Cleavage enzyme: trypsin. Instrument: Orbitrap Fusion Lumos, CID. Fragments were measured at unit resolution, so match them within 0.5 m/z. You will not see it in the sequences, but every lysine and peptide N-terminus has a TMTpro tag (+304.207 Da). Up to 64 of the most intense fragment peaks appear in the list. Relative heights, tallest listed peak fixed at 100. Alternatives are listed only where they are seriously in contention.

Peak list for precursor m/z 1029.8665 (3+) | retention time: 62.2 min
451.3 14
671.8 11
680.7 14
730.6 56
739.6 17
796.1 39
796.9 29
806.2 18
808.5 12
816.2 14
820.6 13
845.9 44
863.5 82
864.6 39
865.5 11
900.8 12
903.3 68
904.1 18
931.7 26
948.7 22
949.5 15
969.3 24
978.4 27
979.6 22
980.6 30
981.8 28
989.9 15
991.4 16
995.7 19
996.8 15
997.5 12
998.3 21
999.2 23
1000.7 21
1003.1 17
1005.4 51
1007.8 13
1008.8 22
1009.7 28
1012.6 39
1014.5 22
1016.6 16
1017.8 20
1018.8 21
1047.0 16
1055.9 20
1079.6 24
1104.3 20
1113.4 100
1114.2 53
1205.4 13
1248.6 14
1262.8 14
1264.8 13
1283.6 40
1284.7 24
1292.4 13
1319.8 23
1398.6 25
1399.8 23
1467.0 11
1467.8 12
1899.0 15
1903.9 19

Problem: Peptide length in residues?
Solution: Residues: 24.

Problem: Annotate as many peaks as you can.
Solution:
y1 +K 451.3
y5 863.5
y6 +D 978.4
y7 +T 1079.6
y9 +GF 1283.6
y10 +D 1398.6
y12(2+) +LV 806.2
b5 808.5
b7 +HA 1016.6
b12(2+) 739.6
b13(2+) +L 796.1
b14(2+) +V 845.9
b15(2+) +D 903.3
b16(2+) +G 931.7
b17(2+) +F 1005.4
b18(2+) +T 1055.9
b19(2+) +D 1113.4
b12-H2O(2+) 730.6
b21(2+) or y20-H2O(2+) 1205.4
y5+i 864.6
y9+i 1284.7
y10+i 1399.8

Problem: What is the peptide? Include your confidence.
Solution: VGEAFHASSTSVLVDGFTDPSNNK [0.99]

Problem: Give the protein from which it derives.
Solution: Mothers against decapentaplegic homolog 5 (SMAD5, Q99717), residues 283 to 306 (not unique: other genes encoding it, 1).

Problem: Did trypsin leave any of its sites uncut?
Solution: There are none.